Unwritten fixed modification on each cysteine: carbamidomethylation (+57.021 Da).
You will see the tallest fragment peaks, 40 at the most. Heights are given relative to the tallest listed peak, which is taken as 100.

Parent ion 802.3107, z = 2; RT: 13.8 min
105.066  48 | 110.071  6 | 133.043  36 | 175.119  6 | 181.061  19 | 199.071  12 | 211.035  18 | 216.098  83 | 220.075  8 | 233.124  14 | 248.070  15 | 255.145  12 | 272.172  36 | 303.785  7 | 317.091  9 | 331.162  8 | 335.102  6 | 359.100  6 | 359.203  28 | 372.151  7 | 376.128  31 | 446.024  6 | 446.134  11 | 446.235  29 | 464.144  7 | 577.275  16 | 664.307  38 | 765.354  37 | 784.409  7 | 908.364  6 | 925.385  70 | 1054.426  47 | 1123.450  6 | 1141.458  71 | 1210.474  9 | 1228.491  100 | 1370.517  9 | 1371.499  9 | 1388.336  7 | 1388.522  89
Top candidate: SQCSSECTSMSSPR
Posterior probability: 0.99
Close rivals: none
Mods: only the fixed ones; Molecular formula: C58H98N20O27S3; Mass error: -0.2 ppm; Explained intensity: 85%; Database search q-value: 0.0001; Protein: Uncharacterized protein LOC116289304 (LOC116289304, A0A6P8H6N1); Position in protein: 220-233; Measured neutral mass: 1602.607 Da
Fragment annotation: C(cam) immonium = 133.043; y1 = 175.119; b2-17 = 199.071; b2 = 216.098; internal-CS-28 = 220.075; internal-CS = 248.070; y2-17 = 255.145; y2 = 272.172; internal-CSS-18 = 317.091; internal-CSS = 335.102; b3-17 = 359.100; y3 = 359.203; b3 = 376.128; b4-17 = 446.134; y4 = 446.235; internal-CSSE = 464.144; y5 = 577.275; y6 = 664.307; y7 = 765.354; y8-17 = 908.364; y8 = 925.385; y9 = 1054.426; y10-18 = 1123.450; y10 = 1141.458; y11-18 = 1210.474; y11 = 1228.491; y12-18 = 1370.517; y12-17 = 1371.499; y12 = 1388.522

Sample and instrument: Sample species: Actinia fragacea. Sample conditions: extract: SDT buffer protein extract, trypsin digest. Protease used: trypsin. Instrument = Q Exactive HF; fragmentation = HCD.